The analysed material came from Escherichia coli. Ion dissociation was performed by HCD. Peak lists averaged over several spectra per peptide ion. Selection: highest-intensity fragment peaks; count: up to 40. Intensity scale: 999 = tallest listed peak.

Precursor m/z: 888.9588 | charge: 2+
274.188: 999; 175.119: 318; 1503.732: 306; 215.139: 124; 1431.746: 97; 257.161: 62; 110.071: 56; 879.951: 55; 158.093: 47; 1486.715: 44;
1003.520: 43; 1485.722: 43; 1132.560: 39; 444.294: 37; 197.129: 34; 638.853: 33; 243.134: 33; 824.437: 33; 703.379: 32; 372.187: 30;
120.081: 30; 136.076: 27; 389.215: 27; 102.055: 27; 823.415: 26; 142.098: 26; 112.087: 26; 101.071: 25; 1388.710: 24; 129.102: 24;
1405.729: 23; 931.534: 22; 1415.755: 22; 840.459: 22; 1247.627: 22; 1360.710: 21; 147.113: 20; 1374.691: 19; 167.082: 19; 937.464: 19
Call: EIEEGLINNQILDVR and a sodium ion in place of a proton (+21.982 Da), position not fixed by the fragments
Assignment confidence: highly likely
Assignments: y(1) = 175.119, y(2) = 274.188, y(3) = 389.215, y(12) = 1405.729, y(12) 2+ = 703.379, y(14) 2+ = 824.437, b(2) = 243.134, b(12) = 1388.710, b(13) = 1503.732, y(1)-NH3 = 158.093, y(2)-NH3 = 257.161, y(7)-NH3 = 840.459, b(13)-H2O = 1485.722, b(13)-NH3 = 1486.715, a(1) = 102.055, a(2) = 215.139, a(12) = 1360.710, precursor-H2O 2+ = 879.951, immonium Q = 101.071, immonium R-NH3 = 112.087